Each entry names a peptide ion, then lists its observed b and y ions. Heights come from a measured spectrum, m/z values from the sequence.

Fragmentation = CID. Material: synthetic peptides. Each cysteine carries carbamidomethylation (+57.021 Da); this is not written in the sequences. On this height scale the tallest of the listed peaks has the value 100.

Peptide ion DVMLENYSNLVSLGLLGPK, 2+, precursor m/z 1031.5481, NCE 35
301.187	6	y3
346.143	2	b3
414.271	6	y4
459.227	4	b4
527.355	7	y5
584.377	64	y6
588.270	4	b5
697.461	17	y7
702.313	3	b6
784.493	100	y8
802.438	1	y15++
858.980	6	y16++
865.376	20	b7
883.561	39	y9
924.500	13	y17++
952.408	5	b8
996.645	11	y10
1066.451	3	b9
1110.688	15	y11
1179.535	28	b10
1197.720	39	y12
1278.604	44	b11
1360.783	12	y13
1365.635	6	b12
1474.826	18	y14
1478.720	17	b13
1535.741	3	b14
1603.869	9	y15
1648.825	4	b15
1761.909	15	b16
1818.931	2	b17

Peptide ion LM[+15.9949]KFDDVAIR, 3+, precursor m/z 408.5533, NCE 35
175.119	5	y1
180.124	16	y3++
229.658	4	y4++
261.127	4	b2
288.203	22	y2
326.162	17	b5++
359.240	100	y3
383.676	29	b6++
433.210	19	b7++
458.309	21	y4
468.728	4	b8++
482.267	33	y8++
525.270	1	b9++
536.290	2	b4
555.784	55	y9++
573.336	11	y5
651.317	5	b5
688.362	2	y6
766.344	8	b6
835.431	2	y7

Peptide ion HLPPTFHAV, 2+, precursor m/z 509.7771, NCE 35
189.123	2	y2
223.132	18	b4++
251.150	58	b2
326.182	3	y3
384.706	5	y7++
415.719	18	b7++
441.248	6	y8++
445.256	1	b4
451.238	37	b8++
473.251	2	y4
574.298	2	y5
671.351	2	y6
693.372	3	b6
768.404	100	y7
881.488	2	y8
901.468	1	b8

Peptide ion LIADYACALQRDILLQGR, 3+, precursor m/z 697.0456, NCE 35
227.175	4	b2
360.199	2	y3
473.283	5	y4
485.793	2	y8++
549.823	1	y9++
576.303	2	b5
586.367	8	y5
606.365	1	y10++
638.329	1	b11++
641.883	2	y11++
647.340	1	b6
721.898	5	y12++
752.385	7	b13++
757.417	10	y13++
808.927	5	b14++
838.949	8	y14++
865.469	2	b15++
896.462	13	y15++
929.498	2	b16++
931.981	100	y16++
988.523	3	y17++

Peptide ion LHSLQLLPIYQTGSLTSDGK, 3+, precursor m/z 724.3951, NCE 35
251.150	2	b2
319.161	3	y3
338.182	1	b3
346.708	3	b6++
403.250	12	b7++
406.193	11	y4
433.217	4	y9++
451.777	14	b8++
497.246	4	y10++
507.241	18	y5
508.319	11	b9++
578.778	13	y11++
579.325	10	b5
589.850	22	b10++
620.325	8	y6
635.320	2	y12++
653.880	23	b11++
683.846	100	y13++
692.409	20	b6
704.403	62	b12++
707.357	33	y7
732.914	1	b13++
740.388	9	y14++
764.378	55	y8
776.430	14	b14++
796.930	2	y15++
805.493	83	b7
832.972	18	b15++
860.959	2	y16++
865.426	38	y9
883.496	21	b16++
902.546	2	b8
917.501	1	y17++
927.012	10	b17++
961.017	2	y18++
984.525	11	b18++
993.485	20	y10
1013.036	2	b19++
1015.630	23	b9
1029.547	2	y19++
1156.548	9	y11
1178.693	5	b10
1306.752	1	b11
1366.685	10	y13

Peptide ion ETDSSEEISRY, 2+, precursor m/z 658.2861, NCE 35
231.098	2	b2
338.182	23	y2
346.124	4	b3
398.695	2	y6++
425.214	100	y3
433.157	4	b4
485.727	3	y8++
520.189	3	b5
538.298	49	y4
543.241	3	y9++
567.749	49	b10++
593.765	2	y10++
649.231	28	b6
667.341	33	y5
778.274	8	b7
796.384	23	y6
883.416	19	y7
891.358	14	b8
970.448	9	y8
978.390	5	b9
1085.475	11	y9
1134.491	10	b10

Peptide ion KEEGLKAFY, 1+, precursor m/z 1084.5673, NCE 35
387.187	2	b3
528.282	9	y4
557.293	17	b5
641.366	2	y5
685.388	41	b6
698.387	13	y6
756.425	35	b7
827.430	11	y7
903.493	100	b8
956.472	12	y8

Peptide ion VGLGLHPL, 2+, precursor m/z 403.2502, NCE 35
157.097	21	b2
229.155	14	y2
270.181	23	b3
325.205	60	y6++
327.203	10	b4
353.716	3	y7++
366.214	19	y3
440.287	11	b5
479.298	19	y4
536.319	100	y5
577.346	11	b6
649.403	64	y6
706.425	53	y7

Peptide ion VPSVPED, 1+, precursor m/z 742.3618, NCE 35
263.087	1	y2
284.160	8	b3
360.140	100	y3
383.229	42	b4
459.209	5	y4
480.282	3	b5
546.241	1	y5
609.324	26	b6
643.293	15	y6

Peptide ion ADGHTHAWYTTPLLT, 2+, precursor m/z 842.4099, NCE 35
443.286	15	y4
544.334	4	y5
619.258	1	b6
621.270	4	b11++
645.382	2	y6
669.797	3	b12++
690.295	5	b7
726.339	27	b13++
749.378	4	y13++
782.881	100	b14++
806.891	1	y14++
808.445	5	y7
876.375	10	b8
994.524	2	y8
1039.438	9	b9
1140.486	6	b10
1241.533	23	b11
1451.670	2	b13

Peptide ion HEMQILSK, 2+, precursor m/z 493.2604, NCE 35
147.113	4	y1
234.145	29	y2
267.109	40	b2
320.150	2	b5++
347.229	14	y3
376.692	4	b6++
398.149	4	b3
420.208	6	b7++
460.313	9	y4
526.208	13	b4
588.372	10	y5
639.292	36	b5
719.412	100	y6
752.376	49	b6
839.408	18	b7
848.455	68	y7

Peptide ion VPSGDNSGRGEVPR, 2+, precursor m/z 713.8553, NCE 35
272.172	8	y2
371.240	23	y3
429.233	1	y8++
456.209	4	b5
486.254	100	y9++
500.283	1	y4
528.739	2	b11++
543.768	3	y10++
557.304	15	y5
572.279	6	y11++
578.273	1	b12++
615.795	15	y12++
657.284	1	b7
664.321	13	y13++
857.459	2	y8
870.406	6	b9
927.428	2	b10
971.502	6	y9
1056.470	40	b11
1155.539	17	b12
1252.592	4	b13